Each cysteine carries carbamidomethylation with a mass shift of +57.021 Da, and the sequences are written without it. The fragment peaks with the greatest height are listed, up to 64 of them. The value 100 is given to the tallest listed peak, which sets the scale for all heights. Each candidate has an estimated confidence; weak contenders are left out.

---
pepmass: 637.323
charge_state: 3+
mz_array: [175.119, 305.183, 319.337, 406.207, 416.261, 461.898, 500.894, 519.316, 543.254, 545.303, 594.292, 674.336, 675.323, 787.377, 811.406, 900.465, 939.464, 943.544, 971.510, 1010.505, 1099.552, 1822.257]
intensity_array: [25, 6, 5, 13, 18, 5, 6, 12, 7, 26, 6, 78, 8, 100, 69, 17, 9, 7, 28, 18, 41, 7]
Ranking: {"ARDAEMIIAQHEEGLAR": "very strong"}
Elemental formula: C79H132N26O27S
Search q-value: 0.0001
Peak assignments: y1 = 175.119, y4 = 416.261, y5 = 545.303, y6 = 674.336, y7 = 811.406, y7++ = 406.207, y8 = 939.464, y9 = 1010.505, b5 = 543.254, b7 = 787.377, b8 = 900.465, b9 = 971.510, b10 = 1099.552

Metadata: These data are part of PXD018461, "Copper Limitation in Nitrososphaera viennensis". The origin of the sample is Nitrososphaera viennensis EN76. Experimental condition: strain: EN76; material: cells; treatment: copper limitation (TETA chelator); time: 13 days; extract: TRIzol protein extract. Enzyme used for proteolysis: trypsin. The peptides were measured on Q Exactive Plus. Where isotope peaks gave a fragment's charge, it was converted to its singly charged m/z.